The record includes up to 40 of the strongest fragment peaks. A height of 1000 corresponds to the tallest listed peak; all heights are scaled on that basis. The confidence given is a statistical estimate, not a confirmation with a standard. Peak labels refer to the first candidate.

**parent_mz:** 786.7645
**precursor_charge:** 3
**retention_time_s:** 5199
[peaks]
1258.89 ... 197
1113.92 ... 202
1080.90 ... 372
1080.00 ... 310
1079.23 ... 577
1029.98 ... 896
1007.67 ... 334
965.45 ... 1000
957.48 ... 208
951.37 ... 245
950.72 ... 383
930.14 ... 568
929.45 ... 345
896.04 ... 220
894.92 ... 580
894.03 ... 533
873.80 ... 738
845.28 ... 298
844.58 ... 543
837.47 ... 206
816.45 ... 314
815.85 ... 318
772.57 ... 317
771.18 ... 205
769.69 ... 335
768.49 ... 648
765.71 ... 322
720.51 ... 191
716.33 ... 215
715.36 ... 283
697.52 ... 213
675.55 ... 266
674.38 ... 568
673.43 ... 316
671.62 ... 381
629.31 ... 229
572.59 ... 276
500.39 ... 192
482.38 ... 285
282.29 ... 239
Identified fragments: 282.29 (b3-H2O+) | 482.38 (b5-H2O+) | 500.39 (b5+) | 572.59 (y9++) | 772.57 (y13++) | 815.85 (y14++) | 929.45 (y16++) | 965.45 (y17++) | 1029.98 (y18++) | 1079.23 (y19++) | 1113.92 (y20-H2O++ or y20-NH3++)
Sequence: LSVEALNSLTGEFKGKYYPLK with an M+1 precursor
Confidence: 0.55
Other possibilities: TPFLLVGTQIDLRDDPSTIEK 0.10
Measured neutral mass: 2357.272 Da (M+1 peak)

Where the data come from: Taxonomy: Mus musculus. For digestion, trypsin was used. Instrument and fragmentation method: LTQ Orbitrap Elite, CID. Fragment masses are of low resolution, good to about 0.5 m/z.